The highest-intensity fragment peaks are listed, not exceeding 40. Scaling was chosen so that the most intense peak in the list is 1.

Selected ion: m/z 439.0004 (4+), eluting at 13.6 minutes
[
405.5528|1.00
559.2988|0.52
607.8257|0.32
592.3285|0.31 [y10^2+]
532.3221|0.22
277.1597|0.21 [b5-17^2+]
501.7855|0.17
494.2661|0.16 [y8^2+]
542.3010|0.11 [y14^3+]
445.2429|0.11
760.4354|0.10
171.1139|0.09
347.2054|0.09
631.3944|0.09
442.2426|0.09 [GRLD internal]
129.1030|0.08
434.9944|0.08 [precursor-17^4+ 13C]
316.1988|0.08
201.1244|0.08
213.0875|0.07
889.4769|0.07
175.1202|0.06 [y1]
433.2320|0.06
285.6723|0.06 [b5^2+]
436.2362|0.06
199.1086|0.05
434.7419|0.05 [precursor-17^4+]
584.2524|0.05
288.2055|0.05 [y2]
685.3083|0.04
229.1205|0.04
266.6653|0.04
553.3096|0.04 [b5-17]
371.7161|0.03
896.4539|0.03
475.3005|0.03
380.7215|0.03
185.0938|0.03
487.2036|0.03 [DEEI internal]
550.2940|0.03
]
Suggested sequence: KGRLDPVIGRDEEIR
P(correct): 90%
Modifications: none | Precursor mass error: +4.7 ppm | Protein match: Chaperone protein ClpB (clpB, A0A8S0WGE1) | Protein positions: 177-191 | Measured neutral mass: 1751.972 Da | Residues whose order the peaks leave open: G2-D5, P6-V7, I8-E13
Further peaks fit a co-eluting peptide: TPDLEEVGKTAR (3+), giving b2 199.1086, y3 347.2054, y4 475.3005, y5 532.3221, y6 631.3944, b6 685.3083, y7 760.4354, y8 889.4769

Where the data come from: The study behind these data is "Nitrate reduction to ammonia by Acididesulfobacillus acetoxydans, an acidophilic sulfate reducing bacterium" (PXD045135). The biological source of the sample is Acididesulfobacillus acetoxydans. Sample conditions: strain: DSM 29876; material: cells; medium: anoxic basal medium with glycerol and yeast extract; time: mid-exponential phase; treatment: sulfate as electron acceptor (20 mM sulfate). The enzyme used for digestion was trypsin. The peptide ions were fragmented by HCD; the mass spectrometer was Orbitrap Exploris 480.